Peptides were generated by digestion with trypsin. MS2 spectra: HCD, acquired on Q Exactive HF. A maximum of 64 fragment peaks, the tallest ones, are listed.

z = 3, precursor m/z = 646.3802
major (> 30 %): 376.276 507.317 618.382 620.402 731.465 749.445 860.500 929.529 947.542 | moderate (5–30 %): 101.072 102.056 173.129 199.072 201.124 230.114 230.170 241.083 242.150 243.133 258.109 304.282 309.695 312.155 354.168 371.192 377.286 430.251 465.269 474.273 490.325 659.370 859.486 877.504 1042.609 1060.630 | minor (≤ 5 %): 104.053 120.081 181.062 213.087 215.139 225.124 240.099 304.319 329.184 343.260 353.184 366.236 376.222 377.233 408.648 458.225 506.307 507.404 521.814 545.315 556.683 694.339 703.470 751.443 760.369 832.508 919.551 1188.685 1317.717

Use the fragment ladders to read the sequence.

In neutral form, the 3+ precursor at m/z 646.3802 has a mass of 1936.119 Da.

y ladder, starting at 19.018 for water plus a proton, read from the C-terminus:
y1 376.276: +357.258 = K(+229.16)
y2 507.317: +131.041 = M
y3 620.402: +113.085 = L/I
y4 749.445: +129.043 = E
y5 877.504: +128.059 = Q
From the last y ion up to MH+: 1059.62 = an unread stretch

b-ion ladder, read starting at the N-terminus, from a single proton (1.007):
b2 490.325: +489.318 = a gap that fits F + L/I, after taking off the terminal +229.16 (order open)
b3 618.382: +128.057 = Q
b4 731.465: +113.083 = L/I
b6 947.542: +216.077 = a gap that fits D + T, or E + S (order open)
b7 1060.630: +113.088 = L/I
b8 1188.685: +128.055 = Q
b9 1317.717: +129.032 = E
Whole peptide (MH+, less water) minus the last b ion: 601.40 = an unread stretch

That gives <489.318>QL<216.077>LQELMK[+229.1629]; these steps do not settle the rest. L stands for leucine or isoleucine, which have the same mass.

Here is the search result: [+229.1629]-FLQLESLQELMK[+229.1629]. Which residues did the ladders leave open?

The gap of 489.318 is [+229.1629]-FL, calculated 489.315.
The gap of 216.077 is ES, calculated 216.075.
Calculated mass 1936.111 Da; observed 1936.119 Da.

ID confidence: 99%
Fragment ions:
376.276  y1
507.317  y2
620.402  y3
749.445  y4
877.504  y5
490.325  b2
618.382  b3
731.465  b4
947.542  b6
1060.630  b7
1188.685  b8
1317.717  b9
859.486  y5-H2O
430.251  y5-H2O++
929.529  b6-H2O
1042.609  b7-H2O
703.470  a4
919.551  a6
173.129  SL-CO internal
201.124  SL internal
215.139  LE-CO internal
225.124  LE-H2O internal
230.114  QE-CO internal
240.099  QE-H2O internal
242.150  LQ internal
243.133  LE internal
258.109  QE internal
329.184  SLQ internal
353.184  QLE-H2O internal
371.192  QLE internal
458.225  QLES internal
101.072  imm. Q
102.056  imm. E
104.053  imm. M
120.081  imm. F
230.170  cleaved tag